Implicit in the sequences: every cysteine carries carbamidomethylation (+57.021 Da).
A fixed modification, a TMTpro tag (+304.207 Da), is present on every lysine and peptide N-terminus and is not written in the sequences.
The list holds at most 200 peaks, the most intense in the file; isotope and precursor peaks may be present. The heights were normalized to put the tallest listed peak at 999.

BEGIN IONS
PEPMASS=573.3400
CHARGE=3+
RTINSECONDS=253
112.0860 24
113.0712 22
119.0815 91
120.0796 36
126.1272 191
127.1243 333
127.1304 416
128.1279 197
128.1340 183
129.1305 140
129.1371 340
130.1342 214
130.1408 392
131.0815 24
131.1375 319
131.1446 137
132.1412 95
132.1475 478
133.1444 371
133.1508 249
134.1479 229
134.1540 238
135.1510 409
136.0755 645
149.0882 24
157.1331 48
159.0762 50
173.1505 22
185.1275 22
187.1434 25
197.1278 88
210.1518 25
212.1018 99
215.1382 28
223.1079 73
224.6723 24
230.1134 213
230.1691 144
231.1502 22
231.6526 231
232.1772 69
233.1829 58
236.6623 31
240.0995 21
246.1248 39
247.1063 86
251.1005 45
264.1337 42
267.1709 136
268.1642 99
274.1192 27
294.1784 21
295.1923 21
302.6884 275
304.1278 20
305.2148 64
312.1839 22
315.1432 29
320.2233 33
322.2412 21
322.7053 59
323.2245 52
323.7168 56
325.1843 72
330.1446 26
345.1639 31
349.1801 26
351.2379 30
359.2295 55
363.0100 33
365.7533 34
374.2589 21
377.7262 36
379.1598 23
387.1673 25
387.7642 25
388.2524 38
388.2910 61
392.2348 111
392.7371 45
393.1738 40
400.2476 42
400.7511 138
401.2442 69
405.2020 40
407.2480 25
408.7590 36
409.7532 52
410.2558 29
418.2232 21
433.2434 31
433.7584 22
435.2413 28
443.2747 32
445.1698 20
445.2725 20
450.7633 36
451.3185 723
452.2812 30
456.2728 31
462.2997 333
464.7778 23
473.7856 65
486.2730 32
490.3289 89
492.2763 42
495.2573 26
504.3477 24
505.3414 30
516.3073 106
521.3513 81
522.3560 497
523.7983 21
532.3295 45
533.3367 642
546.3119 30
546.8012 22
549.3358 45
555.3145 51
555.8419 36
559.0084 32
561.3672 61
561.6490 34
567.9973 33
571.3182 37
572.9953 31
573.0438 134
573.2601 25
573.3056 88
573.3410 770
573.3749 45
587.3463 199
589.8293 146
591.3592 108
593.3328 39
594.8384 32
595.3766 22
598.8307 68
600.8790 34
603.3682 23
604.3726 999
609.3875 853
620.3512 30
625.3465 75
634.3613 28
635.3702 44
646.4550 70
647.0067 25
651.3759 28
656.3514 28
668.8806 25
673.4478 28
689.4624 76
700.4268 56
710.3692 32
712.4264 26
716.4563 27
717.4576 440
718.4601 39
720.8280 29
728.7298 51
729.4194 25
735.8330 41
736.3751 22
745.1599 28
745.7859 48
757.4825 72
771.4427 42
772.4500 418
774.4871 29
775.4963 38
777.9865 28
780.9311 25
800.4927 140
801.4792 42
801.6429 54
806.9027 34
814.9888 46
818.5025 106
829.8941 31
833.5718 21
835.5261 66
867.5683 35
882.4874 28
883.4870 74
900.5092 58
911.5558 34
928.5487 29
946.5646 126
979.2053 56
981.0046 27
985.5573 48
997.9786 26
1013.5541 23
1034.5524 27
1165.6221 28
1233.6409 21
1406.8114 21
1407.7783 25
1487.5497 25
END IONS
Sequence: R[+0.9840]AALTQYSAK, probability 90%
Mods: citrullination on R1
Calculated mass: 1717.0020 Da
Error: -2.2 ppm
Taxon: Homo sapiens
Residues the ladder does not order: none
Peak labels:
126.1272	reporter ion
127.1243	reporter ion
127.1304	reporter ion
128.1279	reporter ion
128.1340	reporter ion
129.1305	reporter ion
129.1371	reporter ion
130.1342	reporter ion
130.1408	reporter ion
131.0815	int. SA-CO
131.1375	reporter ion
131.1446	reporter ion
132.1412	reporter ion
132.1475	reporter ion
133.1444	reporter ion
133.1508	reporter ion
134.1479	reporter ion
134.1540	reporter ion
135.1510	reporter ion
136.0755	imm. Y
157.1331	int. AL-CO
159.0762	int. SA
185.1275	int. AL
187.1434	int. LT-CO
197.1278	int. LT-H2O
212.1018	int. TQ-H2O
215.1382	int. LT
223.1079	int. YS-CO
230.1134	int. TQ
231.6526	b1(2+)
251.1005	int. YS
267.1709	b2(2+)
294.1784	b3-NH3(2+)
302.6884	b3(2+)
305.2148	tag ion
359.2295	b4(2+)
377.7262	y4-H2O(2+)
379.1598	int. QYS
393.1738	int. TQY
400.7511	b5-H2O(2+)
401.2442	b5-NH3(2+)
409.7532	b5(2+)
410.2558	b5(2+) iso1
450.7633	y5(2+)
451.3185	y1
462.2997	b1
464.7778	b6-H2O(2+)
473.7856	b6(2+)
492.2763	y6-H2O(2+)
504.3477	y2-H2O
505.3414	a2
516.3073	b2-NH3
522.3560	y2
533.3367	b2
546.3119	b7-H2O(2+)
546.8012	b7-NH3(2+)
555.3145	b7(2+)
573.3410	p(3+)
587.3463	b3-NH3
589.8293	b8-H2O(2+)
598.8307	b8(2+)
604.3726	b3
609.3875	y3
620.3512	y9-NH3(2+)
625.3465	b9-H2O(2+)
689.4624	a4
700.4268	b4-NH3
717.4576	b4
718.4601	b4 iso1
772.4500	y4
800.4927	b5-H2O
801.4792	b5-NH3
818.5025	b5
882.4874	y5-H2O
883.4870	y5-NH3
900.5092	y5
928.5487	b6-H2O
946.5646	b6

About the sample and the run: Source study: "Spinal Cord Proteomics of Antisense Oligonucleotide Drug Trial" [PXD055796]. Taxonomy: Homo sapiens. Sample conditions: run type: fraction series; material: spinal cord tissue; extract: high-pH reversed-phase peptide fraction; fraction: 05. Peptides were generated by digestion with trypsin. For these measurements the instrument was Orbitrap Astral and fragmentation was done by HCD.